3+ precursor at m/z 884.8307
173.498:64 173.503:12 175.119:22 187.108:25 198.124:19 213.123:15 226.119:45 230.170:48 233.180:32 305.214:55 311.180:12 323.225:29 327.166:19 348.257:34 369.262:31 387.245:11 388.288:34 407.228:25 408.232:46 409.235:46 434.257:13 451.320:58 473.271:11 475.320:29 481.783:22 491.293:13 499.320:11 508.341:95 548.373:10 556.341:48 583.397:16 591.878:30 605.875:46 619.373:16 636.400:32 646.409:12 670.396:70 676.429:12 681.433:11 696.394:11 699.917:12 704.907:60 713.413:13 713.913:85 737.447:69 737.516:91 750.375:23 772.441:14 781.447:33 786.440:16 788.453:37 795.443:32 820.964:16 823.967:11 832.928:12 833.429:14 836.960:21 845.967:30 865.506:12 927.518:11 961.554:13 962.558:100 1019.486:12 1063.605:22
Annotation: 451.320 -> y1+ +K(+304.21), 508.341 -> y2+ +G, 636.400 -> y3+ +Q, 737.447 -> y4+ +T, 865.506 -> y5+ +Q, 962.558 -> y6+ +P, 481.783 -> y6++, 1063.605 -> y7+ +T, 737.516 -> b1+ +(+304.21)-K(+304.21), 369.262 -> b1++, 499.320 -> b3++ +PY, 556.341 -> b4++ +N, 605.875 -> b5++ +V, 670.396 -> b6++ +E, 713.913 -> b7++ +S, 795.443 -> b8++ +Y, 845.967 -> b9++ +T, 619.373 -> y3-NH3+, 473.271 -> y6-NH3++, 704.907 -> b7-H2O++, 786.440 -> b8-H2O++, 836.960 -> b9-H2O++, 198.124 -> int(PQ-CO), 226.119 -> int(PQ), 327.166 -> int(TPQ), 305.214 -> whole tag
Suggested sequence: (+304.21)-K(+304.21)PYNVESYTPQTQGK(+304.21)
Confidence: very high, 99%
Modifications: a TMTpro tag on the N-terminus, a TMTpro tag on K1 and a TMTpro tag on K15; Calculated monoisotopic mass: 2651.4741 Da; Cleavages seen: 13 of 14; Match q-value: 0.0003; Organism: Rattus norvegicus

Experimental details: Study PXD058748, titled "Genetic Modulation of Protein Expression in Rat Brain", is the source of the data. Material from Rattus norvegicus was analysed. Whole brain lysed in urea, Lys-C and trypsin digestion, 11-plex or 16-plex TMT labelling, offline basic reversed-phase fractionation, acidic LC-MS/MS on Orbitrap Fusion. The sample: material: whole brain. Enzyme used for proteolysis: trypsin. Peptides were fragmented with HCD and the spectra were recorded on Orbitrap Fusion.